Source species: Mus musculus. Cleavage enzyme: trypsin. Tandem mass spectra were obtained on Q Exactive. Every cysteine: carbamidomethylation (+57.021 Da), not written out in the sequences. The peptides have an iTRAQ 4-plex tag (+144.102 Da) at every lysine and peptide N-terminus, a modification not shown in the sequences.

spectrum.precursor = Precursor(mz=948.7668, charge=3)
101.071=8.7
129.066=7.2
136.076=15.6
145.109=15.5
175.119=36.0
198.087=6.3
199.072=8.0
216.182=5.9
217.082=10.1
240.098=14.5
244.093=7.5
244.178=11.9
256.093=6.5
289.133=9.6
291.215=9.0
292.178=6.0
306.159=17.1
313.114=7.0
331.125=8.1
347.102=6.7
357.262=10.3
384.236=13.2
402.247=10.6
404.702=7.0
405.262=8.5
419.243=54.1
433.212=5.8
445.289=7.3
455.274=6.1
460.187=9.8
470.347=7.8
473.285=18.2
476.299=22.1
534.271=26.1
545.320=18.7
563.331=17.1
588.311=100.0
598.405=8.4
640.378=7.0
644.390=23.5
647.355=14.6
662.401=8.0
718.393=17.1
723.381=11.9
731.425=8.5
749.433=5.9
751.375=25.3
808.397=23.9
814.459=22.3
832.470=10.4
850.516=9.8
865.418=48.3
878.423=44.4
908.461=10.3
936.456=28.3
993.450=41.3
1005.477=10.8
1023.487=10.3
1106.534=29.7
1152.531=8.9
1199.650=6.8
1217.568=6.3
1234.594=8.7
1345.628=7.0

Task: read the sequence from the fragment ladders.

The precursor has m/z 948.7668 and charge 3+, which gives a neutral mass of 2843.279 Da.

Reading from the C-terminal end, the y series starts at water plus a proton (19.018):
y1 175.119: +156.101 = R
y2 306.159: +131.040 = M
y3 419.243: +113.084 = L/I
y4 534.271: +115.028 = D
y5 647.355: +113.084 = L/I
y6 718.393: +71.038 = A
y7 878.423: +160.030 = C(+57.02)
y8 993.450: +115.027 = D
y9 1106.534: +113.084 = L/I
y10 1234.594: +128.060 = Q
Going from the last y ion to the whole peptide (MH+): 1609.69 = a stretch of undetermined residues

b-ion ladder, read starting at the N-terminus, from a single proton (1.007):
b1 244.178: +243.171 = V with the terminal +144.10
b3 402.247: +158.069 = possibly A + S, or G + T
b4 473.285: +71.038 = A
b5 588.311: +115.026 = D
b6 751.375: +163.064 = Y
b7 808.397: +57.022 = G
b8 865.418: +57.021 = G
b9 936.456: +71.038 = A
b10 1023.487: +87.031 = S
b11 1152.531: +129.044 = E

From b 1152.531, y 1234.594 and the neutral mass: 458.17 = a stretch of undetermined residues

Putting the steps together: V[gap 158.069]ADYGGASE[gap 458.17]QLDCALDLMR. This is not a full sequence. Mass does not tell L from I, so L stands for either.

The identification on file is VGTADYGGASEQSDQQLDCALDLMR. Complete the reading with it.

158.069 = GT (calculated 158.069)
458.17 = QSDQ (calculated 458.176)
Total: 2843.282 Da calculated, 2843.279 Da from the precursor.

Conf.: 0.99
Fragment assignments: 175.119 [y1]; 306.159 [y2]; 419.243 [y3]; 534.271 [y4]; 647.355 [y5]; 718.393 [y6]; 878.423 [y7]; 993.450 [y8]; 1106.534 [y9]; 1234.594 [y10]; 244.178 [b1]; 402.247 [b3]; 473.285 [b4]; 588.311 [b5]; 751.375 [b6]; 808.397 [b7]; 865.418 [b8]; 936.456 [b9]; 1023.487 [b10]; 1152.531 [b11]; 289.133 [y2-NH3]; 1217.568 [y10-NH3]; 1345.628 [y11-NH3]; 384.236 [b3-H2O]; 455.274 [b4-H2O]; 1005.477 [b10-H2O]; 216.182 [a1]; 445.289 [a4]; 723.381 [a6]; 908.461 [a9]; 129.066 [internal GA]; 199.072 [internal SE-H2O]; 217.082 [internal SE]; 244.093 [internal DQ]; 313.114 [internal QSD-H2O]; 331.125 [internal QSD]; 347.102 [internal DCA]; 460.187 [internal LDCA]; 101.071 [immonium Q]; 136.076 [immonium Y]; 145.109 [intact tag]